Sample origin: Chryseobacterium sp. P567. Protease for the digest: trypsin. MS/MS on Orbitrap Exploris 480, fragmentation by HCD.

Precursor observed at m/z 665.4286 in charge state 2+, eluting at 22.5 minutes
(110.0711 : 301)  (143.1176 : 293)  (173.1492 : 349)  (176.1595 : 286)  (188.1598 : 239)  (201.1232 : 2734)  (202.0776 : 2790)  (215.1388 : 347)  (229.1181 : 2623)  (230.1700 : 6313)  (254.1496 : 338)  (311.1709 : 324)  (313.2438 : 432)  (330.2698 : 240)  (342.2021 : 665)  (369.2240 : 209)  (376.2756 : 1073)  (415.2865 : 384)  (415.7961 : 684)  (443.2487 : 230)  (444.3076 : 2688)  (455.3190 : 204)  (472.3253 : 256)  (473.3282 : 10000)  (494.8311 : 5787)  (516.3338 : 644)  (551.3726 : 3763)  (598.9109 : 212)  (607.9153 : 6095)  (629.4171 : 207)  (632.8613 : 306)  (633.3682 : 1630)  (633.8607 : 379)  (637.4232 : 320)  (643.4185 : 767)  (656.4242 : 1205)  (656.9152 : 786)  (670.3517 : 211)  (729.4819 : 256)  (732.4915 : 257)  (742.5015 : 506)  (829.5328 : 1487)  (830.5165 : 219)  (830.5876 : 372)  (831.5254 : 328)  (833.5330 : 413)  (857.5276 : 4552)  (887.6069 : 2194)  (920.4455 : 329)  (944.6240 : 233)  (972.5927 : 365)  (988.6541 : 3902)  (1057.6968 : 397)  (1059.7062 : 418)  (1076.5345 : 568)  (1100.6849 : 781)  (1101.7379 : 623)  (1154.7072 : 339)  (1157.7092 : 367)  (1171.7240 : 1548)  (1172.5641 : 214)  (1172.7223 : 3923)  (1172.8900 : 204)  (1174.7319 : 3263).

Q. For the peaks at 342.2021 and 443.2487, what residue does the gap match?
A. For a gap of 101.0466, the match is threonine (T), with residue mass 101.0477.

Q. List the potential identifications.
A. DLITGK[TMT6plex]PK[TMT6plex] (prob. 0.99)

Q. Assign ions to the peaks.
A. y1 at 376.2756, y2 at 473.3282, y3 at 830.5876, y4 at 887.6069, y4 2+ at 444.3076, y5 at 988.6541, y5 2+ at 494.8311, y6 at 1101.7379, y6 2+ at 551.3726, y7 2+ at 607.9153, b2 at 229.1181, b3 at 342.2021, b4 at 443.2487, b6 at 857.5276, y2-H2O at 455.3190, y7-H2O 2+ at 598.9109, a2 at 201.1232, a6 at 829.5328, parent-H2O 2+ at 656.4242, parent-NH3 2+ at 656.9152, int. IT at 215.1388, int. GK[TMT6plex] at 415.2865, int. TGK[TMT6plex] at 516.3338, int. ITGK[TMT6plex] at 629.4171, intact tag at 230.1700

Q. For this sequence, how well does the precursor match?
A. Referenced to the computed m/z of 665.4289, the error is -0.5 ppm.